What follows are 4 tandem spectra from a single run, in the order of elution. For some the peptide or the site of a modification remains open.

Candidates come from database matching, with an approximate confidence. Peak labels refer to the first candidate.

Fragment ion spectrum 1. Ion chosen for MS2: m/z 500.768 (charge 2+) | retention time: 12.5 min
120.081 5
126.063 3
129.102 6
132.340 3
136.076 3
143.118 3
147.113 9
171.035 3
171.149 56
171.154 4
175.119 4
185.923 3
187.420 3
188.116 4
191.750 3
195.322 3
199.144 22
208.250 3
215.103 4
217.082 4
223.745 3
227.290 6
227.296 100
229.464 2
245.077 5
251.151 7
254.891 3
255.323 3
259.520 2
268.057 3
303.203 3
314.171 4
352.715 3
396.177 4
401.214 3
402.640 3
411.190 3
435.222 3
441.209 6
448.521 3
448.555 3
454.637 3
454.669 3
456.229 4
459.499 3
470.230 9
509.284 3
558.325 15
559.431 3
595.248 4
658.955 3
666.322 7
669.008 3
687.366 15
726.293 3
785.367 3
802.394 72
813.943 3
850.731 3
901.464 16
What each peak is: 802.394 is y8 | 171.149 is a2 | 199.144 is b2 | 901.464 is y9 | 687.366 is y7 | 558.325 is y6 | 147.113 is y1 | 129.102 is y1-H2O | 245.077 is int DE | 215.103 is int VD | 217.082 is int DE-CO | 314.171 is b3 | 303.203 is y3 | 785.367 is y8-NH3
Potential peptides: {"VVDEGPTGVK": 0.99}

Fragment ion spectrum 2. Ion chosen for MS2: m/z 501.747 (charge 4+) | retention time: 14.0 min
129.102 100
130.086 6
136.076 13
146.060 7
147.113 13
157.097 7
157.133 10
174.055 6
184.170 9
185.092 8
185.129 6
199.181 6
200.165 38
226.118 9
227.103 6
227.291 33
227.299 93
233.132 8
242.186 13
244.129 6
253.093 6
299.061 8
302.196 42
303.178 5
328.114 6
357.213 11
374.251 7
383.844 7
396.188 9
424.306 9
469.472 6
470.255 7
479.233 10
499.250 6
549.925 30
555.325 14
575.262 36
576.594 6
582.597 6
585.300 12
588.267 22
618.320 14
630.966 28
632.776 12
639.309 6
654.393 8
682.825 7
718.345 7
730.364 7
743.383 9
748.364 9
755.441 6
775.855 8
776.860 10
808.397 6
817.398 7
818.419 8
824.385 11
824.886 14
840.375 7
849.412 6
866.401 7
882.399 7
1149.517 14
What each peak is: 129.102 is y1-H2O | 575.262 is y9²⁺ | 549.925 is y14³⁺ | 630.966 is y16³⁺ | 588.267 is y15³⁺ | 1149.517 is y9 | 824.886 is y14²⁺ 13C | 618.320 is y5 | 147.113 is y1 | 242.186 is b2 | 357.213 is b3 | 824.385 is y14²⁺ | 479.233 is y12³⁺ | 396.188 is y6-NH3²⁺ | 775.855 is y13²⁺ | 383.844 is y9³⁺ | 718.345 is y12²⁺ | 682.825 is y11²⁺ | 374.251 is y3 | 130.086 is y1-NH3 | 328.114 is int DPD | 499.250 is int PDASK | 808.397 is y6 | 639.309 is y10²⁺
Potential peptides: {"IKDPDASKPEDW[+3.9949]DERAK": 0.90}

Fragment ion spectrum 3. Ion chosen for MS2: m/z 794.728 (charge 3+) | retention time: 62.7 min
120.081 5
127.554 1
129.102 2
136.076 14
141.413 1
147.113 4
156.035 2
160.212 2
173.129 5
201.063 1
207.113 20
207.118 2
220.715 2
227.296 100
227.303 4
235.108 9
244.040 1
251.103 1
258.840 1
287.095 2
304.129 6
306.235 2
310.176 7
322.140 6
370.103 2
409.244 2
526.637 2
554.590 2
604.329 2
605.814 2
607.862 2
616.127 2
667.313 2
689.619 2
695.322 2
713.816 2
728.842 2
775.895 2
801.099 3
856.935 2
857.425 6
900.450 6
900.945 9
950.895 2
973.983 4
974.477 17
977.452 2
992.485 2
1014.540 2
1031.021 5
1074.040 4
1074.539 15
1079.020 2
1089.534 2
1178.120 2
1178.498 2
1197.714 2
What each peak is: 207.113 is a2 | 974.477 is y16²⁺ | 1074.539 is y18²⁺ | 136.076 is immonium Y | 900.945 is y15²⁺ | 235.108 is b2 | 310.176 is y2 | 304.129 is b3-H2O | 857.425 is y14²⁺ | 322.140 is b3 | 1031.021 is y17²⁺ | 120.081 is immonium F | 147.113 is y1 | 775.895 is y13²⁺ | 695.322 is b12²⁺ | 409.244 is y3 | 129.102 is y1-H2O | 251.103 is int YS
Potential peptides: {"AYSLFSYN[+0.9840]TQGRDNELLVYK": 0.40, "AYSLFSYNTQGRDN[+0.9840]ELLVYK": 0.35, "AYSLFSYNTQ[+0.9840]GRDNELLVYK": 0.15}

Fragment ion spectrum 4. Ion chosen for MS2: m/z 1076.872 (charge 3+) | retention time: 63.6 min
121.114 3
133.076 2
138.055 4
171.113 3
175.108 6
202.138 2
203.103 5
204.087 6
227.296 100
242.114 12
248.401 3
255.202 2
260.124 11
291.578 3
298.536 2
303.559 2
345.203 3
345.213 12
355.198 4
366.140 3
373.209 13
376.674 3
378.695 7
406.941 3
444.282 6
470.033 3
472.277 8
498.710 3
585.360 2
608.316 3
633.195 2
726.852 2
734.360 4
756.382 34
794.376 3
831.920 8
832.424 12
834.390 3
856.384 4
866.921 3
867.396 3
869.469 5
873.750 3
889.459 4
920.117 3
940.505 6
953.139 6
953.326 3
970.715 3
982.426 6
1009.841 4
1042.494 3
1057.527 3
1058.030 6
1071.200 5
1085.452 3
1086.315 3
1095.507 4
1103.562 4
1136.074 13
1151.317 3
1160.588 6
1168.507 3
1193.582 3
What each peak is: 756.382 is y6 | 373.209 is b4 | 345.213 is a4 | 242.114 is b3-H2O | 832.424 is b17²⁺ | 260.124 is b3 | 831.920 is y14²⁺ | 472.277 is b5 | 378.695 is y6²⁺ | 940.505 is y8 | 1160.588 is y10 | 1058.030 is y18²⁺ 13C | 175.108 is a2 | 444.282 is a5 | 1071.200 is precursor-NH3³⁺ | 869.469 is y7 | 203.103 is b2 | 1103.562 is y9 | 355.198 is b4-H2O | 734.360 is b15²⁺ | 1057.527 is y18²⁺ | 585.360 is b6 | 726.852 is y12²⁺
Potential peptides: {"TTGIVLDSGDGVTHNVPIYEGYALP[+15.9949]HAIM[+15.9949]R": 0.60, "TTGIVLDSGDGVTHNVPIYEGYALPH[+15.9949]AIM[+15.9949]R": 0.10}

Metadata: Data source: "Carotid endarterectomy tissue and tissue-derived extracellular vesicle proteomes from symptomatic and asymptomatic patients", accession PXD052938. Origin (species): Homo sapiens. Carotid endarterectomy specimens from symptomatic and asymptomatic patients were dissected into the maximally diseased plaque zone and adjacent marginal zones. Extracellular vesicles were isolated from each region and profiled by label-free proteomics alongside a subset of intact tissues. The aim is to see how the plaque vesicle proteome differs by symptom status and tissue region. Proteolysis was carried out with trypsin. Fragmentation was carried out by HCD, with Orbitrap Exploris 480 as the instrument.